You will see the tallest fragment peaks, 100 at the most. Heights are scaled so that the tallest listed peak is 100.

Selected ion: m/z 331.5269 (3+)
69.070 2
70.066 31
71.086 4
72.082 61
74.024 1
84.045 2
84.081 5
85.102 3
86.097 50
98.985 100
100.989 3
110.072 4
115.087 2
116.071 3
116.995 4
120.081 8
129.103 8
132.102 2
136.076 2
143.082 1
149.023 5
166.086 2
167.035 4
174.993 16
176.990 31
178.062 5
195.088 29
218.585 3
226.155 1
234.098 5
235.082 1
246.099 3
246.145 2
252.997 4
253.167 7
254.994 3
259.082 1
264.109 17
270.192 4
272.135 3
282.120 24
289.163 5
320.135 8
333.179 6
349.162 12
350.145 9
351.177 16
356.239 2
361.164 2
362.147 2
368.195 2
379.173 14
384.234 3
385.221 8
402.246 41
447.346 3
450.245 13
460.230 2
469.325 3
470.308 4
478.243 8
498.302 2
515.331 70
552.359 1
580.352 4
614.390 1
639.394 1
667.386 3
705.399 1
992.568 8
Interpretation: GHSPVLRNI
Estimated confidence: firm
Modified residues: none | Backbone bonds with an ion: 7 of 8 | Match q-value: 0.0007 | Organism: Homo sapiens | Observed mass: 991.559 Da
Assigned peaks:
m/z 132.102: y1
m/z 246.145: y2
m/z 402.246: y3
m/z 515.331: y4
m/z 195.088: b2
m/z 282.120: b3
m/z 379.173: b4
m/z 478.243: b5
m/z 384.234: y3-H2O
m/z 385.221: y3-NH3
m/z 498.302: y4-NH3
m/z 264.109: b3-H2O
m/z 361.164: b4-H2O
m/z 460.230: b5-H2O
m/z 351.177: a4
m/z 450.245: a5
m/z 992.568: prec
m/z 270.192: int LR
m/z 70.066: immonium P
m/z 72.082: immonium V
m/z 86.097: immonium L/I
m/z 110.072: immonium H

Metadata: Organism of origin: Homo sapiens. Sample preparation did not include digestion with a protease. Recorded on orbitrap.